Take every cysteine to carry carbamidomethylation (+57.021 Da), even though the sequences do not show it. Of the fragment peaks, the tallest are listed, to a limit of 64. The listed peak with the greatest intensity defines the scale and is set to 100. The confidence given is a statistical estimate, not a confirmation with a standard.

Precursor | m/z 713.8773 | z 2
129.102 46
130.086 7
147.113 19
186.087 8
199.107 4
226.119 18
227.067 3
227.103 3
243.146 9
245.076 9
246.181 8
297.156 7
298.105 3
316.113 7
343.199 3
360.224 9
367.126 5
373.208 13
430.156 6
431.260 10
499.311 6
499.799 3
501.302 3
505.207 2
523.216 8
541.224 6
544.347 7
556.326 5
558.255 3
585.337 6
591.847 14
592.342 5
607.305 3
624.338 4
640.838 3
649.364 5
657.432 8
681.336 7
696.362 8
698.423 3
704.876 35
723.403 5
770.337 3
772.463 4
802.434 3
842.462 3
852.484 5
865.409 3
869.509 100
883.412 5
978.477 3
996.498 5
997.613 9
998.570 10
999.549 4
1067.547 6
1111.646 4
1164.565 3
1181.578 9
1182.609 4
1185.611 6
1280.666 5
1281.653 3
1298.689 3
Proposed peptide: EDANKPDILANVK - firm, 99%
Molecular formula: C61H103N17O22
Share of listed intensity explained: 75%
Precursor neutral mass: 1425.740 Da
Residues whose order the peaks leave open: none
Marked peaks: 147.113 is y1 +K; 246.181 is y2 +V; 360.224 is y3 +N; 431.260 is y4 +A; 544.347 is y5 +L; 657.432 is y6 +I; 772.463 is y7 +D; 869.509 is y8 +P; 997.613 is y9 +K; 499.311 is y9 2+; 1111.646 is y10 +N; 556.326 is y10 2+; 591.847 is y11 2+ +A; 649.364 is y12 2+ +D; 245.076 is b2 +ED; 316.113 is b3 +A; 430.156 is b4 +N; 558.255 is b5 +K; 770.337 is b7 +PD; 883.412 is b8 +I; 996.498 is b9 +L; 1067.547 is b10 +A; 1181.578 is b11 +N; 1280.666 is b12 +V; 640.838 is b12 2+; 129.102 is y1-H2O; 130.086 is y1-NH3; 343.199 is y3-NH3; 852.484 is y8-NH3; 227.067 is b2-H2O; 298.105 is b3-H2O; 541.224 is b5-NH3; 865.409 is b8-H2O; 978.477 is b9-H2O; 1164.565 is b11-NH3; 704.876 is prec-H2O 2+; 186.087 is AN internal; 243.146 is NK internal; 624.338 is PDILAN internal

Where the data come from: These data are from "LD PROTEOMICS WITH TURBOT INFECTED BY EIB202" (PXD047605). Taxonomy: Scophthalmus maximus. Sample conditions: material: liver lipid droplets; time: 48 hours post-injection; treatment: PBS injection (control). Protease used: trypsin. Acquisition details: instrument Q Exactive HF, fragmentation HCD.